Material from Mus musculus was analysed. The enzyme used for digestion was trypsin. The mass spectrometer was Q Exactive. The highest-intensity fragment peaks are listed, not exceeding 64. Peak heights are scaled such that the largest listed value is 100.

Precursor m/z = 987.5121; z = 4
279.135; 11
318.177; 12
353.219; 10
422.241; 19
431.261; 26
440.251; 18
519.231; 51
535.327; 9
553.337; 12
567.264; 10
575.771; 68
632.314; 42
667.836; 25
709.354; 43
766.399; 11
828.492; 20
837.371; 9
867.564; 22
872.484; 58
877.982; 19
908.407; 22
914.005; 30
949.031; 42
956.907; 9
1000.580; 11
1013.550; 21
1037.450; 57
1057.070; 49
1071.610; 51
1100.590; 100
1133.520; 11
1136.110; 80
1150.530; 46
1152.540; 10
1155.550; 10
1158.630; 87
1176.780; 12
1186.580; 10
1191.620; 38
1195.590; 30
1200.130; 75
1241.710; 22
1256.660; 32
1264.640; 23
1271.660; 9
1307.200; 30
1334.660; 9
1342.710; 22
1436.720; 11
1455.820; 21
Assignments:
mz,ion
872.484,y8
1000.580,y9
1071.610,y10
1241.710,y12
1455.820,y14
877.982,y17++
949.031,y19++
1013.550,y20++
1057.070,y21++
1100.590,y22++
1136.110,y23++
1200.130,y24++
1256.660,y25++
1307.200,y26++
1342.710,y27++
837.371,b7
908.407,b8
1037.450,b9
519.231,b9++
1150.530,b10
575.771,b10++
632.314,b11++
1334.660,b12
667.836,b12++
1191.620,y24-NH3++
1133.520,b10-NH3
567.264,b10-NH3++
709.354,b13-H2O++
766.399,b14-NH3++
Candidates, best first:
1. QVHDEEVAELLATLQASSQ(+0.98)AAAEVDVAVAKPDLTSALR (probable)
Mods: deamidation on Q19
Precursor mass error: +0.6 ppm
Explained intensity: 73%
Bond coverage: 19 of 37
Protein's organism: Mus musculus
Neutral mass: 3946.019 Da